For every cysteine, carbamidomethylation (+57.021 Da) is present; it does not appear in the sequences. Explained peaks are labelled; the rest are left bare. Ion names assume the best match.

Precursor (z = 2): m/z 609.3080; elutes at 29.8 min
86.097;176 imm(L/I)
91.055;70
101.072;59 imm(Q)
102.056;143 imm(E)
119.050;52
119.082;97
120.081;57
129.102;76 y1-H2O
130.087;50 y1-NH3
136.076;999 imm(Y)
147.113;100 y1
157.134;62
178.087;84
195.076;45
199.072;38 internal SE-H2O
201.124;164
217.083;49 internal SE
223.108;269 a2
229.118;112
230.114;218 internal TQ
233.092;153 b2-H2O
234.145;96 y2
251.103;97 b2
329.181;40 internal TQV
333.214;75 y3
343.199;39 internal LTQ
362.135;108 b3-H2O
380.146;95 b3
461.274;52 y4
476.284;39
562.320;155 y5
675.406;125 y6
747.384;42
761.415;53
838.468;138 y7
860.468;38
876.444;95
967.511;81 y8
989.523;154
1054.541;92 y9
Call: YSEYLTQVSK
Assignment confidence: very strong
Molecular formula: C55H84N12O19
Theoretical neutral mass: 1216.5976 Da
Precursor mass error: +3.2 ppm
Bonds covered: 9 of 9
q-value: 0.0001
Observed mass: 1216.601 Da
Order taken from the database: none

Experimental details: The protein sample was treated with trypsin for digestion. Peptides were fragmented with HCD.